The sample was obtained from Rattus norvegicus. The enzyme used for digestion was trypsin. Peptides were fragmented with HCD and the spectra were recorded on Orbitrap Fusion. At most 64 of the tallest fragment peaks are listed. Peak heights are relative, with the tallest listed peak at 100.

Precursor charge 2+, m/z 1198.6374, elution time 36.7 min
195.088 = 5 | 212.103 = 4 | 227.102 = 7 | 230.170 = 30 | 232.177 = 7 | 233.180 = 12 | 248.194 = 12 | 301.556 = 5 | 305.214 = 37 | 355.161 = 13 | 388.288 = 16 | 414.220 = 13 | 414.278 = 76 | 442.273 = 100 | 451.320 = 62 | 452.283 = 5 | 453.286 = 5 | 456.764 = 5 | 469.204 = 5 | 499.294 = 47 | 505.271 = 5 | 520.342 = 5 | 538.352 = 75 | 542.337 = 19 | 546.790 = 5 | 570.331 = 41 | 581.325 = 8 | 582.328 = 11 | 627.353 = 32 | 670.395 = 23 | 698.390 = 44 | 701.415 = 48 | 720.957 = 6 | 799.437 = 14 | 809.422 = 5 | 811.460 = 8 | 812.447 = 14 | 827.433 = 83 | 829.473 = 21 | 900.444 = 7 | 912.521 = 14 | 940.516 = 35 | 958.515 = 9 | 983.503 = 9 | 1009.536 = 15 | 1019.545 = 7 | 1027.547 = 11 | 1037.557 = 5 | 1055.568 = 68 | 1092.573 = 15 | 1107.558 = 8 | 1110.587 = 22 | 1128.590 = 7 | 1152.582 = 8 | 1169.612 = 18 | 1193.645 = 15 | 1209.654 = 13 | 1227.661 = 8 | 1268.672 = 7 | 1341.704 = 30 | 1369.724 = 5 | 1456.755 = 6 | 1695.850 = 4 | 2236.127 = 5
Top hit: [TMTpro]-HGAGAEISTVNPEQYSK[TMTpro]
Conf.: 99%
Chemical formula: C92[13C]14H168N24[15N]4O34
Precursor error: -1.1 ppm
Backbone bonds with an ion: 16 of 16
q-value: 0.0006
Precursor neutral mass: 2395.260 Da
Interpreted peaks:
451.32 → y1+
538.35 → y2+
701.42 → y3+
829.47 → y4+
958.52 → y5+
1055.57 → y6+
1169.61 → y7+
1268.67 → y8+
1369.72 → y9+
1456.76 → y10+
442.27 → b1+
499.29 → b2+
570.33 → b3+
627.35 → b4+
698.39 → b5+
827.43 → b6+
940.52 → b7+
1027.55 → b8+
1128.59 → b9+
1227.66 → b10+
1341.70 → b11+
1695.85 → b14+
520.34 → y2-H2O+
811.46 → y4-H2O+
812.45 → y4-NH3+
1037.56 → y6-H2O+
1152.58 → y7-NH3+
809.42 → b6-H2O+
1009.54 → b8-H2O+
505.27 → b8-H2O++
1110.59 → b9-H2O+
1209.65 → b10-H2O+
414.28 → a1+
542.34 → a3+
670.40 → a5+
799.44 → a6+
912.52 → a7+
212.10 → int NP
227.10 → int PE
355.16 → int PEQ
469.20 → int NPEQ
305.21 → cleaved tag